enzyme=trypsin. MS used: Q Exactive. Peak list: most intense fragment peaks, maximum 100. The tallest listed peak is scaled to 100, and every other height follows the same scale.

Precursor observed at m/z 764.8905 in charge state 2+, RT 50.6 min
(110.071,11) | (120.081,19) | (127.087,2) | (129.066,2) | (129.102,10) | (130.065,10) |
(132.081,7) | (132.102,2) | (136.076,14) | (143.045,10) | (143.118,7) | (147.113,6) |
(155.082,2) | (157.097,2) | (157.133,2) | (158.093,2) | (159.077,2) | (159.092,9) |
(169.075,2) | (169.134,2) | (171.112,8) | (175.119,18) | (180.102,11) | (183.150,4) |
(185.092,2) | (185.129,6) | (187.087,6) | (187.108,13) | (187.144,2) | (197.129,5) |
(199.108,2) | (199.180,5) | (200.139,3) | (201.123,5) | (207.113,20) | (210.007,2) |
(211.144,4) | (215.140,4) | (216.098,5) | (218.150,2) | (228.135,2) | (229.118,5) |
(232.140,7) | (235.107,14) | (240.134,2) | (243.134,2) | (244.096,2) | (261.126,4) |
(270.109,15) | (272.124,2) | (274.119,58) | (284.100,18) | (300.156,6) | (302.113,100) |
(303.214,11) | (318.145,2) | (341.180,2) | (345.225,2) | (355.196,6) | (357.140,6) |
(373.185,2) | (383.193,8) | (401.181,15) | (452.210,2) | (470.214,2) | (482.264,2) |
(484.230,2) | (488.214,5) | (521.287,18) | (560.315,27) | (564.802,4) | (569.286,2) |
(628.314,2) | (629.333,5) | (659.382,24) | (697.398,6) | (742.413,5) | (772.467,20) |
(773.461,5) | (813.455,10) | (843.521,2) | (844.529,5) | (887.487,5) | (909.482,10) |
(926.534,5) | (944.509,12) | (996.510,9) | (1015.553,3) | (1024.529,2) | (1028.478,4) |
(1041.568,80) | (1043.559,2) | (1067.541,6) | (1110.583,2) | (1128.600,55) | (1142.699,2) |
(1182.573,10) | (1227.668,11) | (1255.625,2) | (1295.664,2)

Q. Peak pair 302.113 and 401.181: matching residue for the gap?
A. Measured gap 99.068 versus residue mass 99.068: a match to valine (V).

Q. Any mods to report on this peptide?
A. No, none.

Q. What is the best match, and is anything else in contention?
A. DWVSPGDIVGSALGR, probability 0.99

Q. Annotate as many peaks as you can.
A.
* 127.09 = internal PG-CO
* 129.10 = internal VG-CO
* 143.12 = internal LG-CO
* 155.08 = internal PG
* 157.10 = internal VG
* 157.13 = internal AL-CO
* 158.09 = y1-NH3
* 159.08 = internal SA
* 159.09 = imm(W)
* 171.11 = internal LG
* 175.12 = y1
* 185.09 = internal SP
* 185.13 = internal AL
* 187.11 = internal VS
* 201.12 = internal DI-CO
* 216.10 = internal GSA
* 229.12 = internal DI
* 232.14 = y2
* 270.11 = internal PGD
* 274.12 = a2
* 284.10 = b2-H2O
* 302.11 = b2
* 341.18 = internal VSPG
* 345.23 = y3
* 357.14 = internal SPGD
* 373.19 = a3
* 383.19 = internal PGDI
* 401.18 = b3
* 482.26 = internal PGDIV
* 488.21 = b4
* 521.29 = y11++
* 560.32 = y6
* 564.80 = y12++
* 659.38 = y7
* 772.47 = y8
* 887.49 = y9
* 944.51 = y10
* 1041.57 = y11
* 1110.58 = y12-H2O
* 1128.60 = y12
* 1227.67 = y13

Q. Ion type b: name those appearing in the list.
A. b2, b3 and b4.

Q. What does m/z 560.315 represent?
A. m/z 560.315 = y6; the last 6 residues (GSALGR), charge 1+.

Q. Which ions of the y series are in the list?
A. y1, y2, y3, y6, y7, y8, y9, y10, y11, y12 and y13.